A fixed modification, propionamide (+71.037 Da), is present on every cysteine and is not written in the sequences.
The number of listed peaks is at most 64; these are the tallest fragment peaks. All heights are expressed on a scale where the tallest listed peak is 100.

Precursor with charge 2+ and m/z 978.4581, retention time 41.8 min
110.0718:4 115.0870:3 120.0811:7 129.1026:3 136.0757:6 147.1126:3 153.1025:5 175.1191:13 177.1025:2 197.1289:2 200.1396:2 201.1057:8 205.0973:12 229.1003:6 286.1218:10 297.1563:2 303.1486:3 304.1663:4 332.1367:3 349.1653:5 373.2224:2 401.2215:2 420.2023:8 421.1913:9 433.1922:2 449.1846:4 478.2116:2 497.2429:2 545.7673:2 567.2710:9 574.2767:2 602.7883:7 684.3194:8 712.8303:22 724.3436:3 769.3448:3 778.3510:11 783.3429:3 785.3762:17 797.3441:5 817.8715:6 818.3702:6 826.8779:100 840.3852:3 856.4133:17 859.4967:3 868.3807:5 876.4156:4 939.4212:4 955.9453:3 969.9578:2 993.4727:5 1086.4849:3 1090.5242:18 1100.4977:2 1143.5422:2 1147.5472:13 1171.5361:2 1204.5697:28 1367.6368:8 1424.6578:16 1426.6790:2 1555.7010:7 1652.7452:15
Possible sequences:
1. FGVPMGYGGPHAAFFACR	high
Mods: only the fixed ones
Precursor mass error: +2.3 ppm
Intensity explained: 84%
Bond coverage: 15 of 17
Neutral mass: 1954.902 Da
Annotation:
y1 175.12
y2 349.17
y3 420.20
y4 567.27
y6 785.38
y7 856.41
y8 993.47
y9 1090.52
y9 2+ 545.77
y10 1147.55
y10 2+ 574.28
y11 1204.57
y11 2+ 602.79
y12 1367.64
y12 2+ 684.32
y13 1424.66
y13 2+ 712.83
y14 1555.70
y14 2+ 778.35
y15 1652.75
y15 2+ 826.88
y16 2+ 876.42
b2 205.10
b3 304.17
b4 401.22
b11 1100.50
b12 1171.54
y2-NH3 332.14
y15-NH3 2+ 818.37
a2 177.10
a4 373.22
a12 1143.54
VP internal 197.13
PM-CO internal 201.11
PM internal 229.10
PMG internal 286.12
PMGY internal 449.18
imm H 110.07
imm F 120.08
imm Y 136.08

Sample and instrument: Digestion enzyme: trypsin. Acquired on Q Exactive.